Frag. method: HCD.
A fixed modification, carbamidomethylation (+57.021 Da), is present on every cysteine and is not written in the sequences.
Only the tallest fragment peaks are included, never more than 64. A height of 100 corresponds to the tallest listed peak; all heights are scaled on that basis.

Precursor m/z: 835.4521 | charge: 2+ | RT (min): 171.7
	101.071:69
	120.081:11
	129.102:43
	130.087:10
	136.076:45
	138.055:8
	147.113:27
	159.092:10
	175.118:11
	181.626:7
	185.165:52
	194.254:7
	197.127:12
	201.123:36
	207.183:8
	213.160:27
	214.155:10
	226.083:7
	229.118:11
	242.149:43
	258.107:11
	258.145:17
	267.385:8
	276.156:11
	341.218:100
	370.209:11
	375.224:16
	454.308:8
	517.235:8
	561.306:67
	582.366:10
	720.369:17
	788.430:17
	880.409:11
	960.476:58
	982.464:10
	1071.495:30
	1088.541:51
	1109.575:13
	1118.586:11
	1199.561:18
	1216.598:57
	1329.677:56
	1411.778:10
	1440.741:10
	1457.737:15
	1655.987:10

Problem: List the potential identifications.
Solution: VLQLQQGDQVWVEK (prob. 0.99)

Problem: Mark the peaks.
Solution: y1 at 147.113, y2 at 276.156, y3 at 375.224, y4 at 561.306, y6 at 788.430, y8 at 960.476, y9 at 1088.541, y10 at 1216.598, y11 at 1329.677, y12 at 1457.737, b2 at 213.160, b3 at 341.218, b4 at 454.308, b5 at 582.366, y1-H2O at 129.102, y1-NH3 at 130.087, y2-H2O at 258.145, y10-NH3 at 1199.561, y12-H2O^2 at 720.369, a2 at 185.165, internal-VE-CO at 201.123, internal-LQ-CO at 214.155, internal-VE at 229.118, internal-LQ at 242.149, internal-QLQ at 370.209, imm(Q) at 101.071, imm(W) at 159.092

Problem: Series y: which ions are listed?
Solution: y1, y2, y3, y4, y6, y8, y9, y10, y11 and y12.

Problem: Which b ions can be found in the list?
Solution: b2, b3, b4 and b5.

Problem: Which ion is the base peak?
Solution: m/z 341.218 is identified as b3, representing the first 3 residues (VLQ), charge 1+.

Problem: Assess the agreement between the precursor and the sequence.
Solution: The expected m/z is 835.4490, making the error +3.7 ppm.